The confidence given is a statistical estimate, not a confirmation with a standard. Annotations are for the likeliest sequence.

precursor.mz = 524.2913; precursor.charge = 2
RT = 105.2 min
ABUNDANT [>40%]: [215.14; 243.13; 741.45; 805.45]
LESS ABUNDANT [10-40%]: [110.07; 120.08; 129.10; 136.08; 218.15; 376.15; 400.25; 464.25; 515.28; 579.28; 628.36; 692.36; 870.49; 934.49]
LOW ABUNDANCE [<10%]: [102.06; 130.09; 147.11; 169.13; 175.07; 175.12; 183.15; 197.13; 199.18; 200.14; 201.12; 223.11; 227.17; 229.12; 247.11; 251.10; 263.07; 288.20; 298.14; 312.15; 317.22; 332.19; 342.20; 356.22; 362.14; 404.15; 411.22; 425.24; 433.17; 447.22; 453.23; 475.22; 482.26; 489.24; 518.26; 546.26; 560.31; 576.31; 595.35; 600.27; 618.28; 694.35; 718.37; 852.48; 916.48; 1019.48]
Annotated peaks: 215.14 = a2+, 243.13 = b2+, 741.45 = y7-CH4SO+, 805.45 = y7+, 692.36 = y6+, 579.28 = y5+, 870.49 = y8-CH4SO+, 934.49 = y8+, 129.10 = y1-H2O+, 628.36 = y6-CH4SO+, 515.28 = prec-H2O++, 218.15 = y2+, 376.15 = int. LDM(ox), 464.25 = y4+, 400.25 = y4-CH4SO+, 356.22 = b3+, 317.22 = y3+, 147.11 = y1+, 362.14 = int. DM(ox)V, 263.07 = int. DM(ox), 342.20 = int. LLD, 102.06 = imm. E, 489.24 = int. LLDM(ox), 199.18 = int. LL-CO, 475.22 = int. LDM(ox)V, 130.09 = y1-NH3+, 916.48 = y8-H2O+, 433.17 = int. DM(ox)VA, 227.17 = int. LL, 247.11 = int. M(ox)V, 201.12 = y2-NH3+, 447.22 = y4-NH3+, 200.14 = y2-H2O+, 229.12 = int. LD
Proposed peptide: IELLDM(ox)VAK
Match confidence: 0.99
Modified residues: oxidation on M6
Theoretical neutral mass: 1046.5682 Da
Precursor error: -0.1 ppm
Share of listed intensity explained: 83%
Backbone bonds with an ion: 8 of 8
Measured neutral mass: 1046.568 Da
Stretches of unproven order: none

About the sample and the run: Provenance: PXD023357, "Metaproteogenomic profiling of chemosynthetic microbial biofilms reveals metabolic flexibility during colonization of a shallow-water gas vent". Conditions of this sample: organism: microbial mat metagenome (Epsilon- and Gammaproteobacteria); material: filamentous microbial biofilm; setting: shallow-water marine gas vent, about 3 m depth; extract: total protein, Laemmli buffer and urea, in-gel trypsin digest; method: label-free nanoLC-MS/MS, C18, Q Exactive HF, data-dependent acquisition. Proteins were subjected to digestion with trypsin.